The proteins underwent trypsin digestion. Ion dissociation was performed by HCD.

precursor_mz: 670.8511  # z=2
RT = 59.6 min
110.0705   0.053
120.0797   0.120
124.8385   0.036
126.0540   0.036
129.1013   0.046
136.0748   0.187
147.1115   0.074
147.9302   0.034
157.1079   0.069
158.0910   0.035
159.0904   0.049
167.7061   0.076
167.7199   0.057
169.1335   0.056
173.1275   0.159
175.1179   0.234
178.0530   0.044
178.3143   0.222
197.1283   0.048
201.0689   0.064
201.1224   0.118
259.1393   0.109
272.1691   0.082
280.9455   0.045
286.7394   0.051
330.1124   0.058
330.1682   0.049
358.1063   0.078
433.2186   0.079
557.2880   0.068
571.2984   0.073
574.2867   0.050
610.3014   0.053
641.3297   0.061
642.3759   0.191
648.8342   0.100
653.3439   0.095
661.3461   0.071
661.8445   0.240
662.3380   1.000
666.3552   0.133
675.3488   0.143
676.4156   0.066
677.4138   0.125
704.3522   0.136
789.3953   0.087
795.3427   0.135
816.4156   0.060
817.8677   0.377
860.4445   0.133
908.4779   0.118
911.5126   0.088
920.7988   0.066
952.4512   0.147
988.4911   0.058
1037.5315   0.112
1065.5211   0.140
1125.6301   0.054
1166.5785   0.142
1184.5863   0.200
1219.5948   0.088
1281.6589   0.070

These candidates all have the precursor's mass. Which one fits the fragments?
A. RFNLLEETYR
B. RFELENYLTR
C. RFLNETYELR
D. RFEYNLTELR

B. Matched ions (b and y): 4 for A, 11 for B, 4 for C and 6 for D.

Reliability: 99%
Assignments:
ion	m/z
imm(F)	120.08
imm(Y)	136.07
y1-H2O	157.11
y1-NH3	158.09
y1	175.12
y2-NH3	259.14
b3	433.22
prec-H2O²⁺	661.84
prec-NH3²⁺	662.34
y5	666.36
b5	675.35
b6	789.40
y7	908.48
b7	952.45
y8	1037.53
b8	1065.52
b9	1166.58
y9	1184.59